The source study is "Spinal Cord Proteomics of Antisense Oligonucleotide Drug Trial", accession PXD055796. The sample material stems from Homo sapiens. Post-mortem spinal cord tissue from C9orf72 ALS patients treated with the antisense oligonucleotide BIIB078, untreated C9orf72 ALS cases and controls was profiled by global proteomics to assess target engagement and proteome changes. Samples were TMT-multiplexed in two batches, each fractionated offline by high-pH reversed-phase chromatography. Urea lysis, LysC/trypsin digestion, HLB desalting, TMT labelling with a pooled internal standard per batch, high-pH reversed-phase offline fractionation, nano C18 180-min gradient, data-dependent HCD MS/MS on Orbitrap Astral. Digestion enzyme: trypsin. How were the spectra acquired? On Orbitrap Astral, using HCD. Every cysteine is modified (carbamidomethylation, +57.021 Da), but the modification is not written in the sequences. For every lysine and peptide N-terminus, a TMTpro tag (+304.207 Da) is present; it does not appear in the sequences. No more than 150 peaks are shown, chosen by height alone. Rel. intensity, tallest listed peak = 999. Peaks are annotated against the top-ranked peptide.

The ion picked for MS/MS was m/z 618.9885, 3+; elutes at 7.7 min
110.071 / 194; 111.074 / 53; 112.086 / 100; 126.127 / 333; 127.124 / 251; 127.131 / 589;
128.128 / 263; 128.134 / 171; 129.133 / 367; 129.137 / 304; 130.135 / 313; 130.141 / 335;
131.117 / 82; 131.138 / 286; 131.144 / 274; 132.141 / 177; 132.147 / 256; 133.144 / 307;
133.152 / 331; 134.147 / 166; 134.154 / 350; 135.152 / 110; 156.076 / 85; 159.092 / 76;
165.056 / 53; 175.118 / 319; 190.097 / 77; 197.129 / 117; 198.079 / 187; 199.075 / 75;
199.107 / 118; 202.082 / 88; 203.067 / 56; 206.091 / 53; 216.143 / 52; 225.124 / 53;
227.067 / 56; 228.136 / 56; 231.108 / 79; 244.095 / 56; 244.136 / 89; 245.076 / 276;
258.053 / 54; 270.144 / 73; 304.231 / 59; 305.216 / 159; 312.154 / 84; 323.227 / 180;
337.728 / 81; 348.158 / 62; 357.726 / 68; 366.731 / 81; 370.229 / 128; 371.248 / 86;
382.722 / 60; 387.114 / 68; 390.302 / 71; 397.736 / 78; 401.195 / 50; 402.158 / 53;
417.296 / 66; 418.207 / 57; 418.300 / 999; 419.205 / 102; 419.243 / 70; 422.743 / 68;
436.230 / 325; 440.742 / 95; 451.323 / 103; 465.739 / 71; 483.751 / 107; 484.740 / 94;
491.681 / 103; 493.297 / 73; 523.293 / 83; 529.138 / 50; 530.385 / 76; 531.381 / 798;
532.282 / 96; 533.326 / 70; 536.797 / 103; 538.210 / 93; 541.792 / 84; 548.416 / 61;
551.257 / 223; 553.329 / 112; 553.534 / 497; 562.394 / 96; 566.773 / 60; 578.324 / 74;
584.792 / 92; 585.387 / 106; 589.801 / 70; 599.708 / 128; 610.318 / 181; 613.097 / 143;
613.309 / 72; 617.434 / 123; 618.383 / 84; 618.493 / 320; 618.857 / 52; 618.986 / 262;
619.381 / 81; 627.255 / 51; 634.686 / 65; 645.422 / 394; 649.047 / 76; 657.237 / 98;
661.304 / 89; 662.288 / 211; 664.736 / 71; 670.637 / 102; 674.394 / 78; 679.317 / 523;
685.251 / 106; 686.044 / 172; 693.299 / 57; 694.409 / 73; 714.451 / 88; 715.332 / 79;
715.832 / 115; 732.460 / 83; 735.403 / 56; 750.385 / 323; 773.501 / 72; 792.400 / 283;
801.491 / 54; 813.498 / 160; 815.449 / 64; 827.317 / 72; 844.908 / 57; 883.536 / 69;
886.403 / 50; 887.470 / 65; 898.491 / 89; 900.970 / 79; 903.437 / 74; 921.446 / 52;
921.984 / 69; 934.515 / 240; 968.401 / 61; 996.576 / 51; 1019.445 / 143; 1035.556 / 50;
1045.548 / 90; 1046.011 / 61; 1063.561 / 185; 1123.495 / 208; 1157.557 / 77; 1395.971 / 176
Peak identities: 175.118 y1 +R | 436.230 y3 +NF | 551.257 y4 +D | 679.317 y5 +Q | 792.400 y6 +L | 921.446 y7 +E | 1123.495 y9 +SD | 418.300 b1 +L | 531.381 b2 +I | 645.422 b3 +N | 732.460 b4 +S | 934.515 b6 +SD | 1063.561 b7 +E | 419.205 y3-NH3 | 661.304 y5-H2O | 662.288 y5-NH3 | 903.437 y7-H2O | 1019.445 y8-NH3 | 714.451 b4-H2O | 801.491 b5-H2O | 1045.548 b7-H2O | 390.302 a1 | 1035.556 a7 | 613.309 precursor-NH3³⁺ | 618.986 precursor³⁺ | 202.082 internal NS | 203.067 internal SD | 227.067 internal DE-H2O | 228.136 internal IN | 244.095 internal QD | 245.076 internal DE | 112.086 immonium R-NH3 | 305.216 tag ion | 126.127 tag reporter | 127.124 tag reporter | 127.131 tag reporter | 128.128 tag reporter | 128.134 tag reporter | 129.133 tag reporter | 129.137 tag reporter | 130.135 tag reporter | 130.141 tag reporter | 131.138 tag reporter | 131.144 tag reporter | 132.141 tag reporter | 132.147 tag reporter | 133.144 tag reporter | 133.152 tag reporter | 134.147 tag reporter | 134.154 tag reporter | 135.152 tag reporter
Putative peptide: LINSSDELQDNFR - 0.99
Precursor error: -0.4 ppm | Matched intensity: 56% | Bond coverage: 10 of 12 | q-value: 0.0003 | Protein match: Myotubularin-related protein 12 (MTMR12, Q9C0I1) | Location: 598-610 | Taxon: Homo sapiens | Residues whose order the peaks leave open: S5-D6, N11-F12